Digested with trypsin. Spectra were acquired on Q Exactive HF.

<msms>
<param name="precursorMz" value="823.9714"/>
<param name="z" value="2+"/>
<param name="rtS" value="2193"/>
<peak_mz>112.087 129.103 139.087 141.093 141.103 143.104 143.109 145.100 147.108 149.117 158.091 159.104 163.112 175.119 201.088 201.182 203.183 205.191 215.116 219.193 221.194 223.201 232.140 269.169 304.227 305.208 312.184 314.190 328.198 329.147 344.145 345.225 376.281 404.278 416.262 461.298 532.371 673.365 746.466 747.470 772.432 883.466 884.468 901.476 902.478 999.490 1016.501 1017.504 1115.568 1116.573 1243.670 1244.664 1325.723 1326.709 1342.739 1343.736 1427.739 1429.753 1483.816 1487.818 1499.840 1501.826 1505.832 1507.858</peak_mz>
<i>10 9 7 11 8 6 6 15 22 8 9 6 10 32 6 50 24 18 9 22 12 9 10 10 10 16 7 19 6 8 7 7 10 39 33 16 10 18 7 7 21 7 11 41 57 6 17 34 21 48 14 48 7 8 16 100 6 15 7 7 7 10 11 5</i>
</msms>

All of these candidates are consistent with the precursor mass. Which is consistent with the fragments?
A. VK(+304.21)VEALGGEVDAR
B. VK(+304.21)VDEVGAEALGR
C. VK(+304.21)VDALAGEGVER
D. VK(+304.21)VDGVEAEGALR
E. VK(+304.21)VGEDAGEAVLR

B - VK(+304.21)VDEVGAEALGR.

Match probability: 0.99
Explained peaks:
m/z 112.09: immonium R-NH3
m/z 158.09: y1-NH3
m/z 175.12: y1
m/z 215.12: y2-NH3
m/z 232.14: y2
m/z 328.20: y3-NH3
m/z 329.15: GAEA internal
m/z 344.15: VDE internal
m/z 345.23: y3
m/z 416.26: y4
m/z 673.37: y7
m/z 746.47: b4
m/z 772.43: y8
m/z 883.47: y9-H2O
m/z 901.48: y9
m/z 1016.50: y10
m/z 1115.57: y11